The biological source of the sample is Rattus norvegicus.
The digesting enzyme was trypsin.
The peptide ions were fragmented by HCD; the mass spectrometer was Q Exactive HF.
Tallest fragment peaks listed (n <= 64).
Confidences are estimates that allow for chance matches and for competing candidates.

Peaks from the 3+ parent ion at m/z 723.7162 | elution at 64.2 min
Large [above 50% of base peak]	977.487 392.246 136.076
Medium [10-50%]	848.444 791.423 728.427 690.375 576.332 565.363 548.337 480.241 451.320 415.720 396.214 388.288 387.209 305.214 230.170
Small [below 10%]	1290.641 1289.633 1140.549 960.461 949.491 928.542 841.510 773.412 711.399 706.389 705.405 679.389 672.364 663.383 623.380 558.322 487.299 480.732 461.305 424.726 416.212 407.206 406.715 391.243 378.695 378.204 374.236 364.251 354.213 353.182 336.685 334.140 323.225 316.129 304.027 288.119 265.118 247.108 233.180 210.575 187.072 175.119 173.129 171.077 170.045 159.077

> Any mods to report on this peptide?
Yes. To report: a TMTpro tag on the N-terminus and a TMTpro tag on K14.

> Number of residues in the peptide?
14 amino acid residues.

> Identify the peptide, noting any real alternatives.
[TMTpro]-SPSNTGEYTSLYNK[TMTpro] (confidence 0.99)

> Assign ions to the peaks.
451.320 -> y1+, 565.363 -> y2+, 728.427 -> y3+, 841.510 -> y4+, 928.542 -> y5+, 392.246 -> b1+, 576.332 -> b3+, 690.375 -> b4+, 791.423 -> b5+, 848.444 -> b6+, 977.487 -> b7+, 1140.549 -> b8+, 711.399 -> y3-NH3+, 558.322 -> b3-H2O+, 672.364 -> b4-H2O+, 773.412 -> b5-H2O+, 960.461 -> b7-NH3+, 364.251 -> a1+, 461.305 -> a2+, 548.337 -> a3+, 949.491 -> a7+, 159.077 -> int TG, 187.072 -> int GE, 247.108 -> int YT-H2O, 265.118 -> int YT, 288.119 -> int TGE, 136.076 -> immonium Y, 305.214 -> cleaved tag

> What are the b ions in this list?
b1, b3, b4, b5, b6, b7 and b8.

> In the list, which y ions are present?
y1, y2, y3, y4 and y5.